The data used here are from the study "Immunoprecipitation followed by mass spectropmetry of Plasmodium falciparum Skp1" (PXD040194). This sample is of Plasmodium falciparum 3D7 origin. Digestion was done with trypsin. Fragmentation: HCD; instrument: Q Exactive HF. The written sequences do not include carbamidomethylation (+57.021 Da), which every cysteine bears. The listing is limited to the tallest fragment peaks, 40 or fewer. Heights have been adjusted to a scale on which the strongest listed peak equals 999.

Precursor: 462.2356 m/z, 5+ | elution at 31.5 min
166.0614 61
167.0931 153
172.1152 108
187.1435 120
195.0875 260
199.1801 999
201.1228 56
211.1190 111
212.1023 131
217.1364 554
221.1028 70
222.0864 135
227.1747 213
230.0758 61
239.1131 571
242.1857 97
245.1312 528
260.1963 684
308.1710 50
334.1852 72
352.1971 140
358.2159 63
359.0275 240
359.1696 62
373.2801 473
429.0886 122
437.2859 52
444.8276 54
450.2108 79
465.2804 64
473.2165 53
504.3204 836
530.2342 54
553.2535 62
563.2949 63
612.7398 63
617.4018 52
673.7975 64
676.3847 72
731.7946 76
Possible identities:
* IITHPNFNGNTLDNDIMLIK with an aluminium ion in place of three protons (+23.958 Da); the site is not settled (40%)
Observed mass: 2306.142 Da
Identified fragments:
187.1435: y3++
199.1801: a2
211.1190: int TH-CO
212.1023: int PN
217.1364: int IM-CO
221.1028: int TH-H2O
227.1747: b2
230.0758: int ND
239.1131: int TH
242.1857: y2-H2O
245.1312: int IM
260.1963: y2
334.1852: int ITH-H2O
352.1971: int ITH
358.2159: int IML
359.1696: int PNF
373.2801: y3
437.2859: a4
450.2108: int THPN
465.2804: b4
473.2165: int PNFN
504.3204: y4
530.2342: int PNFNG
617.4018: y5